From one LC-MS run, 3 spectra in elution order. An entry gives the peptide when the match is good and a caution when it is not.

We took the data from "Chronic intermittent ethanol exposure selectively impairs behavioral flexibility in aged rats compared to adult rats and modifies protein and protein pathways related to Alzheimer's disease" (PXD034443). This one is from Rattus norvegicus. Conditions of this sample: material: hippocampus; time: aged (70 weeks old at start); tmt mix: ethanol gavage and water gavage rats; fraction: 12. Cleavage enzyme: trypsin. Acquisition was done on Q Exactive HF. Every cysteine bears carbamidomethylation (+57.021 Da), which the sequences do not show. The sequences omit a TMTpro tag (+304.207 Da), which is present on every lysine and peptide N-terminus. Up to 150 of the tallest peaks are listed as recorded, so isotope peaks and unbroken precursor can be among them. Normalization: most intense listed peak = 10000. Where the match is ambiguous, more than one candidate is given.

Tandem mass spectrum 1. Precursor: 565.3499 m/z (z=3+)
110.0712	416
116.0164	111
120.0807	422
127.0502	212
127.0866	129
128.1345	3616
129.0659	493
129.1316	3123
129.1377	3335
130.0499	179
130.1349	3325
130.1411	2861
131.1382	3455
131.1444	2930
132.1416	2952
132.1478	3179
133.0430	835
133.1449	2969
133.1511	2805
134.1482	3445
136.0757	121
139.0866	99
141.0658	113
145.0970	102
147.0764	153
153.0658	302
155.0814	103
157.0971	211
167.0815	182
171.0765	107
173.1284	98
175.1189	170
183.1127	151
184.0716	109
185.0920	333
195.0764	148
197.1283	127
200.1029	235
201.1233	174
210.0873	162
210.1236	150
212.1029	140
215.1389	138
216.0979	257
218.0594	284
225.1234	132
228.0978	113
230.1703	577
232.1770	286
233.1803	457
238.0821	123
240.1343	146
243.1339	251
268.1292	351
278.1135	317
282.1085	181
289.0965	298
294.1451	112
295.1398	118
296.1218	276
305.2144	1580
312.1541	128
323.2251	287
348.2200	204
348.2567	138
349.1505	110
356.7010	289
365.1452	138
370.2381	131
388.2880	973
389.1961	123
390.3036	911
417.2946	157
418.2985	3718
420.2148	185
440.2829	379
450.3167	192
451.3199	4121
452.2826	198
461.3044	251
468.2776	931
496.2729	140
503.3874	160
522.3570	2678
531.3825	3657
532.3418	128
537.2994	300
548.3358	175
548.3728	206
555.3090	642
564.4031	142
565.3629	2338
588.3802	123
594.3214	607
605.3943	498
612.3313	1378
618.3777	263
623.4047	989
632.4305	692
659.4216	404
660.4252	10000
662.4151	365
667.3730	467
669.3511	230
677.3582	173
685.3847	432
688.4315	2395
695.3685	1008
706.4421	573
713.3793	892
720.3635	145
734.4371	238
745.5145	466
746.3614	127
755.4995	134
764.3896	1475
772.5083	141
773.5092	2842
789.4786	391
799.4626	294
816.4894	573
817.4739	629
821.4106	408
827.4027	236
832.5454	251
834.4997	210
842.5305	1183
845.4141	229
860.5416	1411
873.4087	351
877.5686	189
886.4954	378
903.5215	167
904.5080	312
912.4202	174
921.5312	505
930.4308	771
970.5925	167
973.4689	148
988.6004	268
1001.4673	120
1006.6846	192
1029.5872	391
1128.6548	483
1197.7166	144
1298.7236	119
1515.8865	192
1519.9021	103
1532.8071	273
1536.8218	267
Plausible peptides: {"IIELSQT[Dehydrated]TAK": "fair", "IIELSQTT[Dehydrated]AK": "speculative"}
From protein: Neural cell adhesion molecule 2 (Ncam2, Q6RKB3)
Precursor neutral mass: 1693.028 Da
Fragment ions under the best match:
128.13 reporter ion
129.13 reporter ion
129.14 reporter ion
130.13 reporter ion
130.14 reporter ion
131.14 reporter ion
131.14 reporter ion
132.14 reporter ion
132.15 reporter ion
133.14 reporter ion
133.15 reporter ion
134.15 reporter ion
157.10 internal T[Dehydrated]T-CO
167.08 internal T[Dehydrated]T-H2O
173.13 internal LS-CO
183.11 internal LS-H2O
185.09 internal T[Dehydrated]T
201.12 internal LS
212.10 internal QT[Dehydrated]
215.14 internal IE-CO
216.10 internal SQ
225.12 internal IE-H2O
243.13 internal IE
305.21 cleaved tag
390.30 a1
418.30 b1
451.32 y1
503.39 a2
522.36 y2
531.38 b2
605.39 y3-H2O
623.40 y3
632.43 a3
660.43 b3
688.43 y4-H2O
706.44 y4
745.51 a4
755.50 b4-H2O
773.51 b4
816.49 y5-H2O
817.47 y5-NH3
832.55 a5
834.50 y5
842.53 b5-H2O
860.54 b5
903.52 y6-H2O
904.51 y6-NH3
921.53 y6
970.59 b6-H2O
988.60 b6

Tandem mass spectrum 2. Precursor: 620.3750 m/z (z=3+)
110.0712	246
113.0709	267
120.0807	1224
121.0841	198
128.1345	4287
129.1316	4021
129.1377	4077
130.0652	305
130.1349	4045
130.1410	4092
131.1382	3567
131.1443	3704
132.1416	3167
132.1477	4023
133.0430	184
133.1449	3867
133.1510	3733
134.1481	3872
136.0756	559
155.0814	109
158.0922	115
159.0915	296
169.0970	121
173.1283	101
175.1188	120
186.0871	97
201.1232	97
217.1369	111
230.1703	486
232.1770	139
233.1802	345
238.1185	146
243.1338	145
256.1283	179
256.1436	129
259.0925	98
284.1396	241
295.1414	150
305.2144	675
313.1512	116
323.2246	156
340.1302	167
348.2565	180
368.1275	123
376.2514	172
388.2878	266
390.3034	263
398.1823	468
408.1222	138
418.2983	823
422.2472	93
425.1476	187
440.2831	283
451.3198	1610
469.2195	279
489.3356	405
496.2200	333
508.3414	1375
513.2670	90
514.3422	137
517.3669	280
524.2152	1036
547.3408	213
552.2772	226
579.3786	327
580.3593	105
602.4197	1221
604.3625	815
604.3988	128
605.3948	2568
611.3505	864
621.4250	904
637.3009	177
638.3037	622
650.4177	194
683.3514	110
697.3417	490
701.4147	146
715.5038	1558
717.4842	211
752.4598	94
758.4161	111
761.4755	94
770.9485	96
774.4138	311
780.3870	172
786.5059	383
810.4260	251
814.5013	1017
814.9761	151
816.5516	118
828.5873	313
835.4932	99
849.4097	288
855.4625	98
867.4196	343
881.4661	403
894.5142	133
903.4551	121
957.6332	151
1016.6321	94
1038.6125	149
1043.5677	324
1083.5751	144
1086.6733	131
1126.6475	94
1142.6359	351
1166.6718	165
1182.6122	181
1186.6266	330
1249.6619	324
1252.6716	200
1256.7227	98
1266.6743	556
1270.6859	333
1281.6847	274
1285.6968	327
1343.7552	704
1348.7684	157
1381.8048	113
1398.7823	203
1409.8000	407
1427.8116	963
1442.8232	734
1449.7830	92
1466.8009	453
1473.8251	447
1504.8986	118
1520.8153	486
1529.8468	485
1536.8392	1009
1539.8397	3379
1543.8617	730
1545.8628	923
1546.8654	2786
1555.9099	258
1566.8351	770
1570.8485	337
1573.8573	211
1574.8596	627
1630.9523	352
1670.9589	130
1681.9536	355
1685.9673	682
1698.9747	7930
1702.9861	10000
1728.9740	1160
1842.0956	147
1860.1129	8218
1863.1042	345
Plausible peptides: {"LVSIVAEQLEK and a sodium ion in place of a proton (+21.982 Da), position not fixed by the fragments": "tentative"}
Precursor neutral mass: 1858.103 Da
Fragment ions:
128.13 reporter ion
129.13 reporter ion
129.14 reporter ion
130.13 reporter ion
130.14 reporter ion
131.14 reporter ion
131.14 reporter ion
132.14 reporter ion
132.15 reporter ion
133.14 reporter ion
133.15 reporter ion
134.15 reporter ion
305.21 cleaved tag
390.30 a1
418.30 b1
451.32 y1
517.37 b2
580.36 y2
604.40 b3
717.48 b4
816.55 b5
1038.61 b7
1043.57 y6
1142.64 y7
1166.67 b8

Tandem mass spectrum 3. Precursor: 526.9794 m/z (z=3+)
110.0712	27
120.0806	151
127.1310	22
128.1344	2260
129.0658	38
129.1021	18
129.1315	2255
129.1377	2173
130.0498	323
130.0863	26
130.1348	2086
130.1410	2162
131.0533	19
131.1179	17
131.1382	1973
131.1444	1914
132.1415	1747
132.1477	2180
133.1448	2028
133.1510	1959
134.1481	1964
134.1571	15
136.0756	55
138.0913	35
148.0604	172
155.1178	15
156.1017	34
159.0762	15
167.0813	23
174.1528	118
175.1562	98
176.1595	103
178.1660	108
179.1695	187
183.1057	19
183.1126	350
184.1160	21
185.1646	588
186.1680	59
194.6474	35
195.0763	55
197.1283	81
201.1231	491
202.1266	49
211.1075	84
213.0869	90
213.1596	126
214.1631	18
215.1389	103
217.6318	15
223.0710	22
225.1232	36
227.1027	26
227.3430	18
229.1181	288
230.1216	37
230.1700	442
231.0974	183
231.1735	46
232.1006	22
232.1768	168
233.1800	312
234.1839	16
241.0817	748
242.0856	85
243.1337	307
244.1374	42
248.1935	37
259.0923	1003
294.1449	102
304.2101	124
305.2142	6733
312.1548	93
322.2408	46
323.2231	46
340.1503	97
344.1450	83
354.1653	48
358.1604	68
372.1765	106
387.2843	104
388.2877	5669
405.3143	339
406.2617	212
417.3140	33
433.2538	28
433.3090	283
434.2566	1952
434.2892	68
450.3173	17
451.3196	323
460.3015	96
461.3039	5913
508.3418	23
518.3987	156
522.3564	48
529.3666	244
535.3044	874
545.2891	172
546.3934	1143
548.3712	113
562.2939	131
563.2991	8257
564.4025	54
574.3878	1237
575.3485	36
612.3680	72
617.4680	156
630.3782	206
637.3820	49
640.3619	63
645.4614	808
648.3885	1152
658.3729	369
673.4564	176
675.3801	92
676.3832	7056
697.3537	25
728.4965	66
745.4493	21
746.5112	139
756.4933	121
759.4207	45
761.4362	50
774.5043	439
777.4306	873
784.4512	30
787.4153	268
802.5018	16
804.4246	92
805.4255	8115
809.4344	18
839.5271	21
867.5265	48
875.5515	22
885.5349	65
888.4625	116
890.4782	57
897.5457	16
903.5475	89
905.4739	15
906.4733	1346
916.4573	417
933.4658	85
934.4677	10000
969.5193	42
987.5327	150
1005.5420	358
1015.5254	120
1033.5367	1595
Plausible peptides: unknown
Precursor neutral mass: 1577.916 Da